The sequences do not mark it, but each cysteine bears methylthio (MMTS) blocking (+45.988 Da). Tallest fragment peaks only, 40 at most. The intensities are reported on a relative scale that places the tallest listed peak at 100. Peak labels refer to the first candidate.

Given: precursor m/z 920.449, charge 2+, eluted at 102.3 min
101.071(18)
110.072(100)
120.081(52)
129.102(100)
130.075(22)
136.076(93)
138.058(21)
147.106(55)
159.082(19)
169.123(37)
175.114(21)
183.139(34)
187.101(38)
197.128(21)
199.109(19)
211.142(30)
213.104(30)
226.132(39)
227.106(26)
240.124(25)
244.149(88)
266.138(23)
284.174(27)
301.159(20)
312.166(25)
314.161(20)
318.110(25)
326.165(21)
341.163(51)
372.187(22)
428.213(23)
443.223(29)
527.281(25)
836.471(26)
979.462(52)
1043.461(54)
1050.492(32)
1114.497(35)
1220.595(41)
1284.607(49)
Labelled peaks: {"y2 +HK": 284.174, "y8": 1043.461, "y9 +A": 1114.497, "y11 +GL": 1284.607, "b4": 372.187, "b5 +A": 443.223, "y1-H2O": 129.102, "y8-CH4SO": 979.462, "immonium H": 110.072}
Putative peptide: ASVNALGLAPVDWM[Oxidation]DHK
P(correct): 0.90
Modifications: oxidation on M14; Chemical formula: C81H126N22O25S; Theoretical neutral mass: 1838.8985 Da; Intensity explained: 31%; Bond coverage: 6 of 16; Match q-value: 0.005; Taxon: Campylobacter jejuni; Observed mass: 1838.883 Da; Residues whose order the peaks leave open: A1-N4, G7-L8, P10-D15, H16-K17

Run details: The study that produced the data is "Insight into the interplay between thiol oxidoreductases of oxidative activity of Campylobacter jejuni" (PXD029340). Organism of origin: Campylobacter jejuni subsp. jejuni 81116. Conditions of this sample: strain: 81116; genome: CP000814; material: cells; extract: periplasmic proteins (osmotic shock, TCA precipitation); medium: BHI with 5% fetal bovine serum; time: 16-18 h; setting: microaerobic, 37 °C. Protease for the digest: trypsin. Instrument: Q Exactive.